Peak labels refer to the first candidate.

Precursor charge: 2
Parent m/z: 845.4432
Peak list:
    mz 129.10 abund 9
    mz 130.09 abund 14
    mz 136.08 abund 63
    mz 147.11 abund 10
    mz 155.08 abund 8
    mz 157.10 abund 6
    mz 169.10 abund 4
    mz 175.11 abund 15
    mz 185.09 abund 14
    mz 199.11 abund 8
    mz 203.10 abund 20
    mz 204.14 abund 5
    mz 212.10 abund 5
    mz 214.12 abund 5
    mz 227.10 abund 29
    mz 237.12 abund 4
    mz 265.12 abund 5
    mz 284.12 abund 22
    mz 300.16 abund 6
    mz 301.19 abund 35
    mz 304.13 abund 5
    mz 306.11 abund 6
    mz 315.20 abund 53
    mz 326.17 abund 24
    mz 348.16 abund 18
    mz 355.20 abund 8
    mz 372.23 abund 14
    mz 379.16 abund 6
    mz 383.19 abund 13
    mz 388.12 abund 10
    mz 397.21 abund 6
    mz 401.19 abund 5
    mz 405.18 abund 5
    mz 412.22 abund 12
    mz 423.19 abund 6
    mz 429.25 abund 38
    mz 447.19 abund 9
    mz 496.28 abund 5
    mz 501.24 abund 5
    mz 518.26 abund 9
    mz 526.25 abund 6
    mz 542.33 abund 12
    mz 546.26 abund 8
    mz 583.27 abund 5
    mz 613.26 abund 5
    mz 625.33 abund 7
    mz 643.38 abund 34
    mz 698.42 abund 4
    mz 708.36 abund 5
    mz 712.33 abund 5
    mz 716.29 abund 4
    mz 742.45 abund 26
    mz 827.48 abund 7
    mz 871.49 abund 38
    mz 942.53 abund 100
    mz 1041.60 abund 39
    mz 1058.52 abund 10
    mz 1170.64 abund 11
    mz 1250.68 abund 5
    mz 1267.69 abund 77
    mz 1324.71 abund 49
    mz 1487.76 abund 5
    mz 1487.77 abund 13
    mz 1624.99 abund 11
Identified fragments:
942.53 y9
1267.69 y12
136.08 immonium Y
315.20 y3
1324.71 y13
1041.60 y10
871.49 y8
429.25 y4
643.38 y6
227.10 int(PE)
742.45 y7
326.17 int(PEV)
284.12 int(GPE)
203.10 b2
348.16 b3-H2O
175.11 a2
185.09 b2-H2O
130.09 y1-NH3
1487.77 y14
383.19 int(GPEV)
542.33 y5
412.22 y4-NH3
1170.64 y11
147.11 y1
447.19 int(YGPE)
129.10 y1-H2O
155.08 int(GP)
199.11 int(PE-CO)
526.25 int(PEVAE)
423.19 b4
397.21 int(PEVA)
300.16 int(EVA)
405.18 b4-H2O
265.12 int(TY)
212.10 int(NP)
237.12 int(TY-CO)
169.10 int(PA)
Best hit: TTYGPEVAEVTINPAK - 0.99
Modifications: none
Monoisotopic mass: 1688.8621 Da
Organism: Sordaria macrospora
Residues whose order the peaks leave open: P14-A15

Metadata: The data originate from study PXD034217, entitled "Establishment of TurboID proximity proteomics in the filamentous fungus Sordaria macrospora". Sampled organism(s): Sordaria macrospora. The proteins had been digested by trypsin. Acquired on Q Exactive HF. Multiply charged fragments may be listed at their singly charged m/z, since the data were charge-deconvoluted.